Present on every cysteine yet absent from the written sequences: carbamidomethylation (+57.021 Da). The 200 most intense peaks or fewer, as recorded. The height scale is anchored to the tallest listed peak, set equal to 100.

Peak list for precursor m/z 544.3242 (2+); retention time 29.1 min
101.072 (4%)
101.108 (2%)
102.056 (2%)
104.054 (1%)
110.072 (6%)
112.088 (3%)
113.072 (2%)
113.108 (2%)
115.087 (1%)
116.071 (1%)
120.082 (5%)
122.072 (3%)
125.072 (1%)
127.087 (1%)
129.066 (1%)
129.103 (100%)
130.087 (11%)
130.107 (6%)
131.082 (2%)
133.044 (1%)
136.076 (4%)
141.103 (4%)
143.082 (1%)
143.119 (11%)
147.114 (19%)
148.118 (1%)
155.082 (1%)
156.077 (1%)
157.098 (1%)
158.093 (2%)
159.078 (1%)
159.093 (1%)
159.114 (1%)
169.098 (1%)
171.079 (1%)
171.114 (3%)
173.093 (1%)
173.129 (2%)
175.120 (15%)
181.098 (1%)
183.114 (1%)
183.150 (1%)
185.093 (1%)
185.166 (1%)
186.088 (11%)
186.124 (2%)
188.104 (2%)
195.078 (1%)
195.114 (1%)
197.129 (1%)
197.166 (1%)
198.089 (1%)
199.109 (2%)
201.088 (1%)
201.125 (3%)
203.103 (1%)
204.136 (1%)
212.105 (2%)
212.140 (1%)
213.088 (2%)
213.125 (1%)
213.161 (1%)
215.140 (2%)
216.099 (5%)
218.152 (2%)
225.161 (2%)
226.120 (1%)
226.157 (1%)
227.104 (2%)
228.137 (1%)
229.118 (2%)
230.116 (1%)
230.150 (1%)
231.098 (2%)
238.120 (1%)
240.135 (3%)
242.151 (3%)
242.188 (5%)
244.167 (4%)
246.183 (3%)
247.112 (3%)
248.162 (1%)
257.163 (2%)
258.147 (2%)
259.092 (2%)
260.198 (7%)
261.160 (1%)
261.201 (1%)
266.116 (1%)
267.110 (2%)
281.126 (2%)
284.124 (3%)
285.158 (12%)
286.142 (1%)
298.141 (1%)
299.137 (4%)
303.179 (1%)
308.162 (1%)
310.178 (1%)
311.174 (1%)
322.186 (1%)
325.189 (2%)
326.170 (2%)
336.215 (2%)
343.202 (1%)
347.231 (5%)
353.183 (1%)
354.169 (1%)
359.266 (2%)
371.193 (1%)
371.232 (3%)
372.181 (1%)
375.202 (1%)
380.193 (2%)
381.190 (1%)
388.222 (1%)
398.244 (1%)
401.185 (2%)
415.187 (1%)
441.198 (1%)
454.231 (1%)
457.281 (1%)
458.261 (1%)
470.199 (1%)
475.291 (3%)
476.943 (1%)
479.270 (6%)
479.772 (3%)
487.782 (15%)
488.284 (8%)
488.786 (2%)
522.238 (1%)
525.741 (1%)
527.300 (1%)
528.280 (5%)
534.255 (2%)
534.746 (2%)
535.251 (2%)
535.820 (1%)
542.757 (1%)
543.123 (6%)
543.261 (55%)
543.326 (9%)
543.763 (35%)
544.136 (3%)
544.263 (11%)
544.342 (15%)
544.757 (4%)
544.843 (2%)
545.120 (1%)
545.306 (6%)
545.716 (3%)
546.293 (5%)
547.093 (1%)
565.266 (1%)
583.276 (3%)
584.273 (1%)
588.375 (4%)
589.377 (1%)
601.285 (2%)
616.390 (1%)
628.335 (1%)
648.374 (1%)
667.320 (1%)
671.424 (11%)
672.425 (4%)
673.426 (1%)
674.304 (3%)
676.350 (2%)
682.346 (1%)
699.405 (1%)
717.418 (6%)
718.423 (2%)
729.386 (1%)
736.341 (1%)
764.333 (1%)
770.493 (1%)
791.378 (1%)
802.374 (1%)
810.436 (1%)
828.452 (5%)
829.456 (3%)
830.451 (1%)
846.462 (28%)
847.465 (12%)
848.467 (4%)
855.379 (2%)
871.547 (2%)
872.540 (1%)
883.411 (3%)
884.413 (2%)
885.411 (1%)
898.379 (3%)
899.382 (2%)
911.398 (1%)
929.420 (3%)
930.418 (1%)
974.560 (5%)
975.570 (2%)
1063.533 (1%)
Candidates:
1. IKEELQTVK	0.99
Modifications: none | Chemical formula: C48H86N12O16 | Precursor mass error: +4.9 ppm | Share of listed intensity explained: 38% | Bonds covered: 8 of 8 | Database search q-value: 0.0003 | Protein: Kre5p (KRE5, A0A1D8PJN6) | Protein positions: 377-385 | Protein's organism: Candida albicans | Observed mass: 1086.634 Da | Order taken from the database: none
Ions assigned: 147.114 is y1; 246.183 is y2; 347.231 is y3; 475.291 is y4; 588.375 is y5; 717.418 is y6; 846.462 is y7; 974.560 is y8; 487.782 is y8^2; 242.188 is b2; 371.232 is b3; 129.103 is y1-18; 130.087 is y1-17; 457.281 is y4-18; 458.261 is y4-17; 699.405 is y6-18; 828.452 is y7-18; 479.270 is y8-17^2; 225.161 is b2-17; 325.189 is internal LQT-18; 343.202 is internal LQT; 353.183 is internal ELQ-18; 354.169 is internal EEL-18; 371.193 is internal ELQ; 372.181 is internal EEL; 101.072 is immonium Q; 101.108 is immonium K; 102.056 is immonium E; 130.107 is y1-18 isotope; 148.118 is y1 isotope; 479.772 is y8-17^2 isotope; 488.284 is y8^2 isotope; 488.786 is y8^2 2nd isotope; 589.377 is y5 isotope; 718.423 is y6 isotope; 829.456 is y7-18 isotope; 847.465 is y7 isotope; 848.467 is y7 2nd isotope; 975.570 is y8 isotope

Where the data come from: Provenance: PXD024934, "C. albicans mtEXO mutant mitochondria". Sample: Candida albicans. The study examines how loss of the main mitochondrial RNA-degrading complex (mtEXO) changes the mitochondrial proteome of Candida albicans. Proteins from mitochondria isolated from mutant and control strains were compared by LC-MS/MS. Digested with trypsin. Note that the data were acquired on LTQ Orbitrap Elite with HCD fragmentation.